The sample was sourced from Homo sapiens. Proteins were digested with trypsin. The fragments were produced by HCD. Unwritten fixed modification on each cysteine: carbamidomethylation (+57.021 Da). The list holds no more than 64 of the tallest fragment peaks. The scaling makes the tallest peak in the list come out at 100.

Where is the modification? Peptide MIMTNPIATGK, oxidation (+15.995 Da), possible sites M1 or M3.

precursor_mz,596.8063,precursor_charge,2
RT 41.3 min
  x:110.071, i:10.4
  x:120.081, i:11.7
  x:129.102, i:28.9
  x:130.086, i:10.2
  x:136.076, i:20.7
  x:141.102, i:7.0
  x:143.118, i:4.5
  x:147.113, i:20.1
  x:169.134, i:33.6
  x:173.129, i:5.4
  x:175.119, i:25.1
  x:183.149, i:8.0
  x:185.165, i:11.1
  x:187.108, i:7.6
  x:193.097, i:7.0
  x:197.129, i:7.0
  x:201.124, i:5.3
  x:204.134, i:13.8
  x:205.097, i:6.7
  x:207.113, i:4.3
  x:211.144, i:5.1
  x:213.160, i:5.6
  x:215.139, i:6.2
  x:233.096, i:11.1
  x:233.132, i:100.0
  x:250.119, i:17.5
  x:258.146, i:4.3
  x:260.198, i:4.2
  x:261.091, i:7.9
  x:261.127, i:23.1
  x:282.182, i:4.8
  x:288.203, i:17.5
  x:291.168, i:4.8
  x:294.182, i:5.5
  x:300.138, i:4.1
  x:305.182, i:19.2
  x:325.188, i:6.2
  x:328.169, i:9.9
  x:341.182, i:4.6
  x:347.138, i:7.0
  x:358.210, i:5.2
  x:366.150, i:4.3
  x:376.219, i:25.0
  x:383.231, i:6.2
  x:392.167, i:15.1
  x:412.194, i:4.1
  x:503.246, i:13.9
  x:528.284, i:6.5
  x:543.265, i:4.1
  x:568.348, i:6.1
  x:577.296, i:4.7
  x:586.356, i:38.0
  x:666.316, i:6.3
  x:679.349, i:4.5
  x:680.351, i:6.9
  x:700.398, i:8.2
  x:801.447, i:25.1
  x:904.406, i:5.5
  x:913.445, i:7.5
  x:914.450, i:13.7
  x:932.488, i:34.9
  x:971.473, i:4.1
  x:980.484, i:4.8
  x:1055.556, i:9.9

The modification is placed on M1, which gives M(ox)IMTNPIATGK. b2 at 261.127 and y9 at 932.488 can be matched with the modification on M1, but not with it on M3.

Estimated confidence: confident
Ion assignments:
y1-H2O: 129.102
y1-NH3: 130.086
y1: 147.113
internal PI-CO: 183.149
y2-NH3: 187.108
b2-CH4SO: 197.129
y2: 204.134
internal PI: 211.144
internal MT: 233.096
a2: 233.132
b2: 261.127
internal PIA: 282.182
y3: 305.182
internal NPI: 325.188
b3-CH4SO: 328.169
internal MTN: 347.138
y4-H2O: 358.210
y4: 376.219
internal PIAT: 383.231
b3: 392.167
y6-H2O: 568.348
y6: 586.356
y7: 700.398
y8: 801.447
y9: 932.488
b9-H2O: 971.473